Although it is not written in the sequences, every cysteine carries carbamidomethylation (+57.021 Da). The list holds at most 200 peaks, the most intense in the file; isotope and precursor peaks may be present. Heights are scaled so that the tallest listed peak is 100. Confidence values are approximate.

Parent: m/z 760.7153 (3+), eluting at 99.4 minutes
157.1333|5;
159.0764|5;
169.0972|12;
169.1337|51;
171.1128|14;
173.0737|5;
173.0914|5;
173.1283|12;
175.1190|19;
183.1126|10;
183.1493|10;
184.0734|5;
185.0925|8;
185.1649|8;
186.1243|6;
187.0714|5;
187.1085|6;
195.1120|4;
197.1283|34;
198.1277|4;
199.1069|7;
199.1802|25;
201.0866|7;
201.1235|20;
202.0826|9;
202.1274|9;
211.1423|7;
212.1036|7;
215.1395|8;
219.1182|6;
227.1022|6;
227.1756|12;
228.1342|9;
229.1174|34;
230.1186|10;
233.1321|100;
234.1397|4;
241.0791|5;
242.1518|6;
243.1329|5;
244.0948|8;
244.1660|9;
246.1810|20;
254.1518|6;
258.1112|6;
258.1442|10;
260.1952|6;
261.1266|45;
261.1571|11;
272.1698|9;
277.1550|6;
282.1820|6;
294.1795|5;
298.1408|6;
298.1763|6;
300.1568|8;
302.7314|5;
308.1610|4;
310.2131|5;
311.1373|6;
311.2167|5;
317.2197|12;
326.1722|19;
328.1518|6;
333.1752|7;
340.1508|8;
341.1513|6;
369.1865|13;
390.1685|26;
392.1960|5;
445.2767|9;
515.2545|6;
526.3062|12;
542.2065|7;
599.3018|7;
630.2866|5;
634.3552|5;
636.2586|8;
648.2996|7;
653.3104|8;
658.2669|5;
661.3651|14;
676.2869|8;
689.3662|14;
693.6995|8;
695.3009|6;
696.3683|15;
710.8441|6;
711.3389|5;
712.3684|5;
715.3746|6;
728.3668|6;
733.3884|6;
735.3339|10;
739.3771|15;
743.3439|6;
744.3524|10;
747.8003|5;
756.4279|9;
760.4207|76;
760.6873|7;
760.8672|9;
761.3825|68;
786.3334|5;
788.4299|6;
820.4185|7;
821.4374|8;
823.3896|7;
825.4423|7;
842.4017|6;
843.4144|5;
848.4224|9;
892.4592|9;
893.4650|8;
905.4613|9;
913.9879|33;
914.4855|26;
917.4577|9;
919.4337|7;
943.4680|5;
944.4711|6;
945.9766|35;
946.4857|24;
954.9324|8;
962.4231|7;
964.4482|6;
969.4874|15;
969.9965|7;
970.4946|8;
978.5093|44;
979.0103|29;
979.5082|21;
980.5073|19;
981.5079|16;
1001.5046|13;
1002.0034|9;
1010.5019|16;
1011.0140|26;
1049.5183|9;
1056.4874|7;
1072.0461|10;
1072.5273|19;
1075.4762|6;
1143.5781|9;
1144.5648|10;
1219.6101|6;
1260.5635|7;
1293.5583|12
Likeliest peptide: M[+15.9949]LEGEETRVGLTQM[+15.9949]VEQAVK [99%]
Precursor mass error: +4.5 ppm | Intensity explained: 32% | Backbone bonds with an ion: 9 of 19 | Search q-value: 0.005 | From protein: Intermediate filament protein ifb-1 (ifb-1, Q19289) | Location: 425-444 | Taxon: Caenorhabditis elegans | Measured neutral mass: 2279.124 Da | Order not fixed by the main ion series: M1-L2, G4-E6, T7-R8, V9-L11, T12-Q13, M14-E16, V19-K20
Marked peaks: y2 246.1810 | y3 317.2197 | y4 445.2767 | y7 820.4185 | y9 1049.5183 | y14++ 788.4299 | y17++ 945.9766 | y18++ 1010.5019 | b2 261.1266 | b3 390.1685 | b8 962.4231 | y7-CH4SO 756.4279 | y17-CH4SO++ 913.9879 | y18-CH4SO++ 978.5093 | y18-H2O++ 1001.5046 | b2-CH4SO 197.1283 | b3-CH4SO 326.1722 | a2 233.1321 | p-CH4SO+++ 739.3771 | internal LEG 300.1568 | y17-CH4SO++ iso1 914.4855 | y17++ iso1 946.4857 | y18-CH4SO++ iso1 979.0103 | y18-CH4SO++ iso2 979.5082 | y18-H2O++ iso1 1002.0034

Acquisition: Species in the dataset: Caenorhabditis elegans and Homo sapiens. Proteolysis: trypsin. Fragmentation was carried out by HCD, with Q Exactive HF as the instrument.